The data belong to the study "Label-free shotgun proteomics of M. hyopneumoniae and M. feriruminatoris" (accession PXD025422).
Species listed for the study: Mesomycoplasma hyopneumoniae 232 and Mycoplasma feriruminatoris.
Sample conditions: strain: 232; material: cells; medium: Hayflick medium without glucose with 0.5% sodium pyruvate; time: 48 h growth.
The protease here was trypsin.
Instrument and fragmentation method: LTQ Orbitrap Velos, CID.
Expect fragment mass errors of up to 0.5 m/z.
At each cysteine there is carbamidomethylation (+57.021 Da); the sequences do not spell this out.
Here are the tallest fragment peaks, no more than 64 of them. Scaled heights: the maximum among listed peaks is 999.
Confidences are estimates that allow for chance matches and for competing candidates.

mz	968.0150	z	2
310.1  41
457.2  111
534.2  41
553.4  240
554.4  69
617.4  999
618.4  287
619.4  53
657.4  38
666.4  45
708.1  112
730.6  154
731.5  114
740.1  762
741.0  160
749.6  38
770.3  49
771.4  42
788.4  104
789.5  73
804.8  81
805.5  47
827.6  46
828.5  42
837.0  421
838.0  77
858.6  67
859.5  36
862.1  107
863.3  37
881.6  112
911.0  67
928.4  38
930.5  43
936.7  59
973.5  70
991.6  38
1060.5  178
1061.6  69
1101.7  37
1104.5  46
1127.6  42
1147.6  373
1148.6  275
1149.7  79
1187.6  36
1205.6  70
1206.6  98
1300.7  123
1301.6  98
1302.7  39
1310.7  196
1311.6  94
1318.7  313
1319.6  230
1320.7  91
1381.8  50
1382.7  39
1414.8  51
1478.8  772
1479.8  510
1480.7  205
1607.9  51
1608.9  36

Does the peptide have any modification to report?
Yes, record oxidation on M14.

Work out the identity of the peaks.
617.4 = y5; 730.6 = y6 +I; 858.6 = y7 +Q; 1060.5 = y9 +DS; 1147.6 = y10 +S; 1310.7 = y11 +Y; 1381.8 = y12 +A; 1478.8 = y13 +P; 740.1 = y13++; 1607.9 = y14 +E; 804.8 = y14++; 457.2 = b4; 554.4 = b5 +P; 788.4 = b7 +AY; 1205.6 = b11; 1318.7 = b12 +I; 928.4 = y8-NH3; 310.1 = b3-H2O; 770.3 = b7-H2O; 973.5 = b9-NH3; 1187.6 = b11-H2O; 1300.7 = b12-H2O; 618.4 = y5 iso1; 859.5 = y7 iso1; 1061.6 = y9 iso1; 1148.6 = y10 iso1; 1311.6 = y11 iso1; 1319.6 = b12 iso1; 1382.7 = y12 iso1; 1479.8 = y13 iso1; 1608.9 = y14 iso1

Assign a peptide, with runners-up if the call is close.
ITIEPAYSDSQIPM[+15.9949]LIK (0.99)

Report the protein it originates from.
Probable cytosol aminopeptidase (pepA, Q600J3, Mesomycoplasma hyopneumoniae), residues 20 to 36.

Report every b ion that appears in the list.
b4, b5, b7, b11 and b12.

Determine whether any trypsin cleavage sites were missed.
Zero missed sites.